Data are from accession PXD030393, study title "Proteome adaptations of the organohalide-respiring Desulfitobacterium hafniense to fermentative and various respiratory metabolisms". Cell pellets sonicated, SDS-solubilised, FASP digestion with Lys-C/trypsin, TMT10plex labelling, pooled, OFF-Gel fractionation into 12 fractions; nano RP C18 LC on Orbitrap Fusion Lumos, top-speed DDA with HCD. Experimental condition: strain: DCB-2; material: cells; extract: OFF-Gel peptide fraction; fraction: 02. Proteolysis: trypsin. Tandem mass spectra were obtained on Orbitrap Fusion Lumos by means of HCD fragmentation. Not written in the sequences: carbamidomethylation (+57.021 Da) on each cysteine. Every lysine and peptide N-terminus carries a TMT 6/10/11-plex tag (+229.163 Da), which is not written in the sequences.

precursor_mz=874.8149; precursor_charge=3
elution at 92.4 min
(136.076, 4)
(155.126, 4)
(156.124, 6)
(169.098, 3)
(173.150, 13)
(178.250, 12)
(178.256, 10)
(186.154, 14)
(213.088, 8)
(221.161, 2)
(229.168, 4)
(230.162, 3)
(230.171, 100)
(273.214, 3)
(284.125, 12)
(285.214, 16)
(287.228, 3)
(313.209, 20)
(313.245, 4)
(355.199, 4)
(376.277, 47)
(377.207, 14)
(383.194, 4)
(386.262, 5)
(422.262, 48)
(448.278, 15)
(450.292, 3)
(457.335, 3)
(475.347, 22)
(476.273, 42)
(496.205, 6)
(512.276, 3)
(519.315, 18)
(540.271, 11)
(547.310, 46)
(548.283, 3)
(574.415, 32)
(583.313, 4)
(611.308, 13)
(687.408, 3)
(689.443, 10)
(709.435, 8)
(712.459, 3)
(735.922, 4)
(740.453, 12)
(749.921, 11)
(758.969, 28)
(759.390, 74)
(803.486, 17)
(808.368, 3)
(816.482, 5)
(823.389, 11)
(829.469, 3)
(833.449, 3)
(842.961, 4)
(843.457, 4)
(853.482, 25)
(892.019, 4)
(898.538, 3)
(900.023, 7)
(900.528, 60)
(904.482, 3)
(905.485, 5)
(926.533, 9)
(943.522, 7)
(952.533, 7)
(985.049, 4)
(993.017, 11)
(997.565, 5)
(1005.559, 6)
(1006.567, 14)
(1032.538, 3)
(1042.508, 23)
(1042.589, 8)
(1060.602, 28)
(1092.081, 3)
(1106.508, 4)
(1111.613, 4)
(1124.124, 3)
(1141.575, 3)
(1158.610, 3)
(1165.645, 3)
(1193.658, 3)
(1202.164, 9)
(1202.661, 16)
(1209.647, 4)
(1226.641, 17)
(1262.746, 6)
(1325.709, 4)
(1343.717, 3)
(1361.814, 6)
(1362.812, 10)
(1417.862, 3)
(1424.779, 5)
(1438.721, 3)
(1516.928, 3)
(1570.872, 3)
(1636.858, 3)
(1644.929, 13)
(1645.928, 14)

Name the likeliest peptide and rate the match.
M[Oxidation]YAPDPADVKWANDVVK (99%)

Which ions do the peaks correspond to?
* 376.277 = y1+
* 475.347 = y2+
* 574.415 = y3+
* 689.443 = y4+
* 803.486 = y5+
* 1060.602 = y7+
* 1417.862 = y8+
* 709.435 = y8++
* 1516.928 = y9+
* 758.969 = y9++
* 816.482 = y10++
* 900.528 = y12++
* 1006.567 = y14++
* 377.207 = b1+
* 540.271 = b2+
* 611.308 = b3+
* 823.389 = b5+
* 1106.508 = b8+
* 457.335 = y2-H2O+
* 1042.589 = y7-H2O+
* 892.019 = y12-NH3++
* 997.565 = y14-H2O++
* 476.273 = b2-CH4SO+
* 547.310 = b3-CH4SO+
* 759.390 = b5-CH4SO+
* 1042.508 = b8-CH4SO+
* 1141.575 = b9-CH4SO+
* 512.276 = a2+
* 583.313 = a3+
* 853.482 = parent-CH4SO+++
* 284.125 = internal APD
* 383.194 = internal PADV
* 496.205 = internal PDPAD
* 740.453 = internal PADVK
* 926.533 = internal PADVKW
* 136.076 = imm Y
* 230.171 = cleaved tag

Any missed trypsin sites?
1, on the C-terminal side of K10.